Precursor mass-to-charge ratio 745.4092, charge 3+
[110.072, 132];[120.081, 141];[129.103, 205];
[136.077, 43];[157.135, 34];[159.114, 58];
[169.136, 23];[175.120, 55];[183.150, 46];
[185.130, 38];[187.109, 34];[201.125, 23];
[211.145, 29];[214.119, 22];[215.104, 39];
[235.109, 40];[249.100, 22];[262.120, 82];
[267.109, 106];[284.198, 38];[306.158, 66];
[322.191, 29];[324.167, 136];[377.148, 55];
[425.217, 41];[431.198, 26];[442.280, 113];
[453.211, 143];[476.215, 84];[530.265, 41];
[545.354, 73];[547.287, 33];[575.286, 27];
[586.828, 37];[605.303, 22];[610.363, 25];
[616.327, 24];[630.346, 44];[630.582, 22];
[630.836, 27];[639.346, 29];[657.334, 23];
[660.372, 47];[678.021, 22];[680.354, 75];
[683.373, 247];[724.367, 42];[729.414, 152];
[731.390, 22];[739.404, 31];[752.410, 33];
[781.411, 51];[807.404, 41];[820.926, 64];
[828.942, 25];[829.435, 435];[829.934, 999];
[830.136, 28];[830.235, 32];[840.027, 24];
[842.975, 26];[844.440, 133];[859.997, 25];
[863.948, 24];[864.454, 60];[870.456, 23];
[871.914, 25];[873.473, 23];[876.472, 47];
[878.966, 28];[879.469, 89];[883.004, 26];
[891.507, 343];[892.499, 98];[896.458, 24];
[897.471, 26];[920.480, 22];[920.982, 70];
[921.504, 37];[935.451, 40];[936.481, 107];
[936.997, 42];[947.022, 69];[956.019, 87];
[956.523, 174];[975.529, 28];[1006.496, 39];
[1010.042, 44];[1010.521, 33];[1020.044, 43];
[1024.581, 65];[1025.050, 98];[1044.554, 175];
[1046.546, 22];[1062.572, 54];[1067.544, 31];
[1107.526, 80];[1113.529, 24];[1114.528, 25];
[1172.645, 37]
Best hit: SVHEPLQTGLKSIDGMVPIGR [0.99]
Mods: none
Molecular formula: C97H164N28O30S
Intensity explained: 37%
Bonds covered: 11 of 20
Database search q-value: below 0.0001
Source protein: ATP synthase subunit alpha (atpA, A0A8S0W1Q7)
Protein positions: 146-166
Taxon: Acididesulfobacillus acetoxydans
Measured neutral mass: 2233.206 Da
Annotated peaks:
891.507 y17++
683.373 y19+++
1044.554 y10
956.523 y18++ iso1
729.414 y7
453.211 b4
324.167 b3
844.440 y8
110.072 immonium H
442.280 y4
936.481 b18-H2O++
956.019 y18++
947.022 y18-H2O++
306.158 b3-H2O
159.114 a2
175.120 y1
1062.572 b10
630.346 b12-H2O++
936.997 b18-NH3++
425.217 a4
586.828 y11++
1172.645 y11
187.109 b2
739.404 prec-H2O+++
639.346 b12++
630.836 b12-NH3++
842.975 y16++
883.004 y17-NH3++

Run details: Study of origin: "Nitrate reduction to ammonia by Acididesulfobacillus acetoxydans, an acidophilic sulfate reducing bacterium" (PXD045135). Material from Acididesulfobacillus acetoxydans was analysed. Sample conditions: strain: DSM 29876; material: cells; medium: anoxic basal medium with glycerol and yeast extract; time: mid-exponential phase; treatment: sulfate as electron acceptor (20 mM sulfate). Cleaved with trypsin. Fragmentation was carried out by HCD, with Orbitrap Exploris 480 as the instrument.